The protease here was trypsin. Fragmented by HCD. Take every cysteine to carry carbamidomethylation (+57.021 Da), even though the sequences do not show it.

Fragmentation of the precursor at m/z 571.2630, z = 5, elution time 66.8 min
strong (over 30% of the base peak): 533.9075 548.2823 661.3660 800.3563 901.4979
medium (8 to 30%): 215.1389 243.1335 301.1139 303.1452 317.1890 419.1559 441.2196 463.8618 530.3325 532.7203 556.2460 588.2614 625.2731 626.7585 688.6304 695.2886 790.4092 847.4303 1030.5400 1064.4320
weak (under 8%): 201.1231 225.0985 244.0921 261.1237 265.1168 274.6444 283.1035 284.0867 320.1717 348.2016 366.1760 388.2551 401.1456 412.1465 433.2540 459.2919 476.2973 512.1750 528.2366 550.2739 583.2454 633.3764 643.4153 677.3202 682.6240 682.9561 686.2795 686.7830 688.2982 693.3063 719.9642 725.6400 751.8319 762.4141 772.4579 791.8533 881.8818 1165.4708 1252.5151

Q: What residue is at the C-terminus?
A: Arginine, i.e. R.

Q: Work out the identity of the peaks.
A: 215.1389 is internal LE-CO | 225.0985 is internal HS | 243.1335 is internal LE | 244.0921 is internal NE | 261.1237 is internal YP | 274.6444 is b_4^2 | 283.1035 is internal EGN-H2O | 301.1139 is internal EGN | 303.1452 is b_2-NH3 | 320.1717 is b_2 | 348.2016 is internal PIH | 433.2540 is b_3 | 441.2196 is y_3 | 463.8618 is y_11^3 | 532.7203 is y_8^2 | 533.9075 is y_13^3 | 548.2823 is b_4 | 556.2460 is y_4 | 583.2454 is y_9^2 | 588.2614 is y_14^3 | 626.7585 is y_10^2 | 661.3660 is b_5 | 686.2795 is y_11-H2O^2 | 686.7830 is y_11-H2O^2 isotope | 688.2982 is y_17^3 | 688.6304 is y_17^3 isotope | 693.3063 is y_5 | 695.2886 is y_11^2 | 751.8319 is y_12^2 | 762.4141 is a_6 | 790.4092 is b_6 | 800.3563 is y_13^2 | 847.4303 is b_7 | 881.8818 is y_14^2 | 1064.4320 is y_8 | 1165.4708 is y_9 | 1252.5151 is y_10

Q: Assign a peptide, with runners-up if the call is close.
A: YRLDLEGNEYPIHSTPNCHDHER
Probability correct: 0.99

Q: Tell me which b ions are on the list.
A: b2, b3, b4, b5, b6 and b7.

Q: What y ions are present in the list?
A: y3, y4, y5, y8, y9, y10, y11, y12, y13, y14 and y17.